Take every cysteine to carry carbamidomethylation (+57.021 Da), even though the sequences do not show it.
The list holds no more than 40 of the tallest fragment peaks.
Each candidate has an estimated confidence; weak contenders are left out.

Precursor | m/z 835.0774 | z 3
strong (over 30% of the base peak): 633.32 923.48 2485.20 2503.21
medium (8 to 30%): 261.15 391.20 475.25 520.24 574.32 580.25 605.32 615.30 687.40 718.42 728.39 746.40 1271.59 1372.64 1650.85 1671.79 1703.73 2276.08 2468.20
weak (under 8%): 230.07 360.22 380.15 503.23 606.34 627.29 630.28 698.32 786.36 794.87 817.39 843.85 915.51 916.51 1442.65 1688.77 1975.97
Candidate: QVGGWEEKDELTSEDLLVDVNK
Match probability: 0.99
PTMs: none
Elemental formula: C108H171N27O41
Monoisotopic mass: 2502.2126 Da
Bonds covered: 12 of 21
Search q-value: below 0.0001
Protein match: Tricalbin-2 (TCB2, P48231)
Position in protein: 62-83
Residues whose order the peaks leave open: Q1-V2, G3-W5, K8-L11, S13-E14, N21-K22
Fragment assignments: {"261.15": "y2", "360.22": "y3", "475.25": "y4", "574.32": "y5", "687.40": "y6", "915.51": "y8", "1975.97": "y17", "2276.08": "y20", "786.36": "b7", "1271.59": "b11", "1372.64": "b12", "794.87": "b14(2+)", "1703.73": "b15", "627.29": "b11-H2O(2+)", "1442.65": "b13-NH3", "843.85": "b15-NH3(2+)", "2503.21": "parent", "916.51": "y8+i"}
Probably co-isolated: EIYNIIPPNEPELK/2 at m/z 834.94, with b4 520.24, b5 633.32, b6 746.40, y8 923.48

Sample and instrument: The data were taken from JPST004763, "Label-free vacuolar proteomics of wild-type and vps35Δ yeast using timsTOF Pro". Taxon: Saccharomyces cerevisiae. Proteolytic enzyme: trypsin. For these measurements the instrument was timsTOF Pro.